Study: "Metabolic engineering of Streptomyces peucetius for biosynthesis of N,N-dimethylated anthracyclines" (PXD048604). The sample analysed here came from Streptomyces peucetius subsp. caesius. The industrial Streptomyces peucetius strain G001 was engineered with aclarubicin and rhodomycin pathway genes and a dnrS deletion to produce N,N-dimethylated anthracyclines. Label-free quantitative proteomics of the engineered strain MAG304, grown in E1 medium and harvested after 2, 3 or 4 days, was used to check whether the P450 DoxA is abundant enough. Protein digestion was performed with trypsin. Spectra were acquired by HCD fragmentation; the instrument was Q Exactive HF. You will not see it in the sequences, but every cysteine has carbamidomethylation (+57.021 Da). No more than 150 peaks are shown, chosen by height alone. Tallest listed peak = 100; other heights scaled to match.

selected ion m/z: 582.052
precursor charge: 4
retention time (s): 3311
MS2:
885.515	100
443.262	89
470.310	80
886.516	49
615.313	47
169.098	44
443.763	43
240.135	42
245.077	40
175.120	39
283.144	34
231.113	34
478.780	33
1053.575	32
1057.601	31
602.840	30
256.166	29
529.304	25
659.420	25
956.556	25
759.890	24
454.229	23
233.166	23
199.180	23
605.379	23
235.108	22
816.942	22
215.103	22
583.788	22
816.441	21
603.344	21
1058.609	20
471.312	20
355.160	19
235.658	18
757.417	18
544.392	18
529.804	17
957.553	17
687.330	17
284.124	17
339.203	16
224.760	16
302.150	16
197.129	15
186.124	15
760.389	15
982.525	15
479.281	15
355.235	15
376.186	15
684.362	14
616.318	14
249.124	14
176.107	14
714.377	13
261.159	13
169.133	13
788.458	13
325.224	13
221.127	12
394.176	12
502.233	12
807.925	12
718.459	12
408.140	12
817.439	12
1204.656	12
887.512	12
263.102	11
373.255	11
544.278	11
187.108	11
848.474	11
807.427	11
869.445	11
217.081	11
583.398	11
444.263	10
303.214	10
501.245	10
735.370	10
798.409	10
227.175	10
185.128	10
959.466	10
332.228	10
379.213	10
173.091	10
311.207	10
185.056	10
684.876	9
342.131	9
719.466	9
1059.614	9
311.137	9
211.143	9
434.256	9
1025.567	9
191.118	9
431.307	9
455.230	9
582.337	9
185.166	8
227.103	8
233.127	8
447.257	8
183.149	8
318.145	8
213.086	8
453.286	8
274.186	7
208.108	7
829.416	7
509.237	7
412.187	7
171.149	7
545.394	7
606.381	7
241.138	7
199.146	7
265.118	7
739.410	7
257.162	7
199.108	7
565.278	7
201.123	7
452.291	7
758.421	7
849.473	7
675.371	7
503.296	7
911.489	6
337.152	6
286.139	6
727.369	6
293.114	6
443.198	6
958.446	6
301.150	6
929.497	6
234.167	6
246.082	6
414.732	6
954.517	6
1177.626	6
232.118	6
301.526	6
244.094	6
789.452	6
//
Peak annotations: y7 885.515, y7(2+) 443.262, y7 iso1 886.516, b6 615.313, y7(2+) iso1 443.763, internal PAA 240.135, y8(2+) 478.780, y9 1057.601, y10(2+) 602.840, y9(2+) 529.304, y5 659.420, y8 956.556, internal PAAVD 454.229, a2 233.166, y10(2+) iso1 603.344, y9 iso1 1058.609, internal DPAA 355.160, y4 544.392, y9(2+) iso1 529.804, y8 iso1 957.553, internal DPA 284.124, internal PAAV 339.203, y8(2+) iso1 479.281, b3 376.186, y11(2+) 684.362, b6 iso1 616.318, b7 714.377, b2 261.159, y6 788.458, internal YFT-H2O 394.176, internal DEY 408.140, y10 1204.656, y7 iso2 887.512, b5 544.278, y7(2+) iso2 444.263, y2 303.214, internal PED 342.131, y9 iso2 1059.614, y7-H2O(2+) 434.256, y3 431.307, internal PAAVD iso1 455.230, b8 829.416, internal YFT 412.187, y4 iso1 545.394, internal PAA iso1 241.138, internal PEDIKR 739.410, y11-H2O(2+) 675.371, internal AVD 286.139, b9 958.446, a2 iso1 234.167
Call: IFDPAAVDEYFTAPEDIKRK [almost certain, 99%]
Molecular formula: C107H161N25O33
Share of listed intensity explained: 43%
Bond coverage: 16 of 19
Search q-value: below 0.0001
Order not fixed by the main ion series: I1-F2, P4-A5, R19-K20